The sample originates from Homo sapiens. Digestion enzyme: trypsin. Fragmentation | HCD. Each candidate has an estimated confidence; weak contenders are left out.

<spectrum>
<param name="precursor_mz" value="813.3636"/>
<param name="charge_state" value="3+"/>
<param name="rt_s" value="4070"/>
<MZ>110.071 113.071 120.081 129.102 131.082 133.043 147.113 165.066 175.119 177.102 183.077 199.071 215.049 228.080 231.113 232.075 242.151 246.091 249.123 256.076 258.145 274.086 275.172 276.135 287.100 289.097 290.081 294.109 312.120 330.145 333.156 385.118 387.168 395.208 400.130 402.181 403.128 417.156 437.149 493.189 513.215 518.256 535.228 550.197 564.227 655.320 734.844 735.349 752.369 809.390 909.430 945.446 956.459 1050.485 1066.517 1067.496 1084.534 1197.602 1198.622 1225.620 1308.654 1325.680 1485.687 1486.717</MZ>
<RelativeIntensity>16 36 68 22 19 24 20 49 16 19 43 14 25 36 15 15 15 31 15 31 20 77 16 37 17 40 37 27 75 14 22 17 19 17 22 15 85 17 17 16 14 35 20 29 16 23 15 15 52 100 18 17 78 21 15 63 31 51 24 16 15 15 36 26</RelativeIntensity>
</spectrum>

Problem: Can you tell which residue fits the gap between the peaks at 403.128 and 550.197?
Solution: Gap 147.069: phenylalanine (F), residue mass 147.068.

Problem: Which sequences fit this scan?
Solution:
1. (ac)-AC(cam)EFAGFQC(cam)QIQFGPHNEQK, high, 99%

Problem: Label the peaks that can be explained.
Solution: 110.071 = immonium H, 120.081 = immonium F, 129.102 = y1-H2O, 133.043 = immonium C(cam), 147.113 = y1, 242.151 = internal QI, 246.091 = a2, 256.076 = b2-H2O, 258.145 = y2-NH3, 274.086 = b2, 275.172 = y2, 276.135 = internal FQ, 289.097 = internal QC(cam), 290.081 = internal C(cam)E, 333.156 = internal GFQ, 385.118 = b3-H2O, 402.181 = internal C(cam)QI, 403.128 = b3, 417.156 = internal QC(cam)Q, 437.149 = internal C(cam)EF, 493.189 = internal GFQC(cam), 518.256 = y4, 550.197 = b4, 564.227 = internal FQC(cam)Q, 655.320 = y5, 735.349 = y6-NH3, 752.369 = y6, 809.390 = y7, 909.430 = y15^2, 956.459 = y8, 1066.517 = y9-H2O, 1067.496 = y9-NH3, 1197.602 = y10, 1485.687 = y12

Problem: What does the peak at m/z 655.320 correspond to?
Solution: m/z 655.320 is due to y5, that is, the last 5 residues (HNEQK), charge 1+.

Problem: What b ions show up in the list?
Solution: b2, b3 and b4.

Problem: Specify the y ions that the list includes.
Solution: y1, y2, y4, y5, y6, y7, y8, y10, y12 and y15.

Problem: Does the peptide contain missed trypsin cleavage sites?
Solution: None.